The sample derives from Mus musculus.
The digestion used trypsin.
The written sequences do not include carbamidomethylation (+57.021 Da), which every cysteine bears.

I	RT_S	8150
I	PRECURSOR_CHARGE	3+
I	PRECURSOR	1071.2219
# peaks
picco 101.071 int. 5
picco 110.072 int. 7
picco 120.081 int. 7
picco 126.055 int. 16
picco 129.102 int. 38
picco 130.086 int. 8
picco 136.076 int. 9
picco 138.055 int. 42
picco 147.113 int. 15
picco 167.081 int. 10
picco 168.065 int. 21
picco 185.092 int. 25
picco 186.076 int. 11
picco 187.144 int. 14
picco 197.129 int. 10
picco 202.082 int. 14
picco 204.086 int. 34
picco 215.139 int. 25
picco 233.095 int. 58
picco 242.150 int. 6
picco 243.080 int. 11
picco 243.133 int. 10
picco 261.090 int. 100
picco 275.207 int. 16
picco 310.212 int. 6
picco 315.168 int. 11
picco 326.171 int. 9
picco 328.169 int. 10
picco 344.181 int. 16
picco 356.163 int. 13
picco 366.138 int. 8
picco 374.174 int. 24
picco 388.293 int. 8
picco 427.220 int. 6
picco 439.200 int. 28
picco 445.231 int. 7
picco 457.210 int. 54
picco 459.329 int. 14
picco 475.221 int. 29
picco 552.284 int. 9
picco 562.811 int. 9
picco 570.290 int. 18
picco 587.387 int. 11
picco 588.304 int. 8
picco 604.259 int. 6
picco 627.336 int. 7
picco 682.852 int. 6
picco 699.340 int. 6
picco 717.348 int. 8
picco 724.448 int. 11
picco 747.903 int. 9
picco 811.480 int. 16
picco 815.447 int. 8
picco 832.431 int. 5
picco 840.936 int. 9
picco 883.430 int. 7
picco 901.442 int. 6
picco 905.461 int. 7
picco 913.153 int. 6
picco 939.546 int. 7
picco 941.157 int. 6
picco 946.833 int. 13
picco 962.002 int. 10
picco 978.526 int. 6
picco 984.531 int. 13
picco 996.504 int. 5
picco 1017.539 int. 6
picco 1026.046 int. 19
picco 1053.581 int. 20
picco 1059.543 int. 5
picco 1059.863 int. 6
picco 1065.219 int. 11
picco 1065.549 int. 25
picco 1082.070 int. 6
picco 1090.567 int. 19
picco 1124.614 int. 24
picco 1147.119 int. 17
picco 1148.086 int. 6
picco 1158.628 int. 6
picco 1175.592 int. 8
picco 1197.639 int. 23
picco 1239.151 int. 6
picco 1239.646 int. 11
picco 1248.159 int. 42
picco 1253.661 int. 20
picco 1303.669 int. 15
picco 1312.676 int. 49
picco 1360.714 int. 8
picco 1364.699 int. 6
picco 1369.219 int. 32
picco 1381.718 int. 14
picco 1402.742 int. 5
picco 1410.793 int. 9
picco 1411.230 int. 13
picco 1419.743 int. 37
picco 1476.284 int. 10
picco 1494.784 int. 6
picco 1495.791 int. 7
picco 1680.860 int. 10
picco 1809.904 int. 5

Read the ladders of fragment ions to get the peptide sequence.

The precursor, m/z 1071.2219 with charge state 3+, has neutral mass 3210.644 Da.

y series, read from the C-terminus, beginning at water plus a proton (19.018):
y1 147.113: +128.095 = K
y2 275.207: +128.094 = K
y3 388.293: +113.086 = L/I
y4 459.329: +71.036 = A
y5 587.387: +128.058 = Q
y6 724.448: +137.061 = H
y7 811.480: +87.032 = S
y8 939.546: +128.066 = Q
y9 1053.581: +114.035 = N
y10 1124.614: +71.033 = A
y11 1253.661: +129.047 = E
y12 1381.718: +128.057 = Q
y13 1494.784: +113.066 = L/I
y? 1680.860: +186.076 = a gap that fits W, or A + D, or E + G (order open)
y? 1809.904: +129.044 = E
Last y ion to MH+: 1401.75 = a gap of unknown composition

For the b series, read from the N-terminus and start from a proton (1.007):
b2 261.090: +260.083 = a gap that fits E + M (order open)
b3 374.174: +113.084 = L/I
b4 475.221: +101.047 = T
b5 588.304: +113.083 = L/I
b6 717.348: +129.044 = E
b? 1402.742: +685.394 = a gap of unknown composition

Result: (260.083 Da)LTLE(685.394 Da)E(186.076 Da)LQEANQSHQALKK, incomplete where a mass is shown. Any L could be I.

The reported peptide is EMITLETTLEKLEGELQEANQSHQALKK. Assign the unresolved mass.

260.083 = EM (calculated 260.083)
685.394 = TTLEKL (calculated 685.401)
186.076 = GE (calculated 186.064)
Total: 3210.644 Da calculated, 3210.644 Da from the precursor.

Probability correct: 99%
Marked peaks: {"b2": 261.090, "a2": 233.095, "b4-H2O": 457.210, "y23++": 1312.676, "y22++": 1248.159, "y1-H2O": 129.102, "y25++": 1419.743, "y24++": 1369.219, "b4": 475.221, "int IT": 215.139, "parent-NH3+++": 1065.549, "y10": 1124.614, "b3": 374.174, "y21++": 1197.639, "y11": 1253.661, "y9": 1053.581, "y19++": 1090.567, "y18++": 1026.046, "b5-H2O": 570.290, "y20++": 1147.119, "int TLE": 344.181, "y2": 275.207, "y7": 811.480, "y23-H2O++": 1303.669, "y1": 147.113, "y4": 459.329, "int IT-CO": 187.144, "y12": 1381.718, "b3-H2O": 356.163, "y25-NH3++": 1411.230, "y26+++": 984.531, "y25+++": 946.833, "parent-H2O+++": 1065.219, "y6": 724.448, "b2-H2O": 243.080, "y22-NH3++": 1239.646, "y5": 587.387, "int LE": 243.133, "y17++": 962.002, "y15": 1680.860, "int IT-H2O": 197.129, "y26++": 1476.284, "y15++": 840.936, "y13++": 747.903, "int TLE-H2O": 326.171, "y10++": 562.811, "y24-NH3++": 1360.714, "b5": 588.304, "b6": 717.348, "y3": 388.293, "y1-NH3": 130.086, "y8": 939.546, "y16++": 905.461, "int TLET": 445.231, "y11++": 627.336, "y13 isotope": 1495.791, "imm H": 110.072, "b6-H2O": 699.340, "b8-H2O": 901.442, "y12-NH3++": 682.852, "y13": 1494.784, "y22-H2O++": 1239.151, "int LQ": 242.150, "y18-NH3++": 1017.539, "y12-NH3": 1364.699, "y15-NH3++": 832.431, "imm Q": 101.071, "b12": 1402.742, "y16": 1809.904}